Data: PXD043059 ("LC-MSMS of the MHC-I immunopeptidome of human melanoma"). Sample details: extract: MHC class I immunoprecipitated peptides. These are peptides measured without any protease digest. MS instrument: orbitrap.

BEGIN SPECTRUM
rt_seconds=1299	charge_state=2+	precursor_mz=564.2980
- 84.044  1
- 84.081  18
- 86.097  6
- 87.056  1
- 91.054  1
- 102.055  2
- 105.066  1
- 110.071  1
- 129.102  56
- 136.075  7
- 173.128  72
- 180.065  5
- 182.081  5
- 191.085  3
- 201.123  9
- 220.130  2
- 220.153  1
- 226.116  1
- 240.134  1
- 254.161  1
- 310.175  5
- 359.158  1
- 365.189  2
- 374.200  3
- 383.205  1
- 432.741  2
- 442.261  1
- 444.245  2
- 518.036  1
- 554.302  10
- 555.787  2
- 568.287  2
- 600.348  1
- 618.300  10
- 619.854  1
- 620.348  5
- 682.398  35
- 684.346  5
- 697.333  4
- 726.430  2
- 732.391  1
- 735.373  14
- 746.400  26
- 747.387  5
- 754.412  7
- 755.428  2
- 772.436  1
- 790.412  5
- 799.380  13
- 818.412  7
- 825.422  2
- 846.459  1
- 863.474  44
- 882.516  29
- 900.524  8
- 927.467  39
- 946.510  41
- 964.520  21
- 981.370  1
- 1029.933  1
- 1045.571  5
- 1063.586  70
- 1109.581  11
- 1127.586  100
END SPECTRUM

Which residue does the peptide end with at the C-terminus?
Y, tyrosine.

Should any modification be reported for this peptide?
Yes, as follows: oxidation on M6.

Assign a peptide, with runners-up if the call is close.
1. SIKDRM(ox)AKY (0.99)

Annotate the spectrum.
[(84.08, "immonium K-NH3"), (86.10, "immonium L/I"), (136.08, "immonium Y"), (173.13, "a2"), (182.08, "y1"), (201.12, "b2"), (310.18, "y2"), (365.19, "b6-H2O^2"), (374.20, "b6^2"), (444.25, "b4"), (555.79, "precursor-NH3^2"), (600.35, "b5"), (620.35, "y5-CH4SO"), (684.35, "y5"), (735.37, "y6-CH4SO"), (747.39, "b6"), (799.38, "y6"), (818.41, "b7"), (863.47, "y7-CH4SO"), (882.52, "b8-CH4SO"), (927.47, "y7"), (946.51, "b8"), (1127.59, "precursor")]

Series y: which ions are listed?
y1, y2, y5, y6 and y7.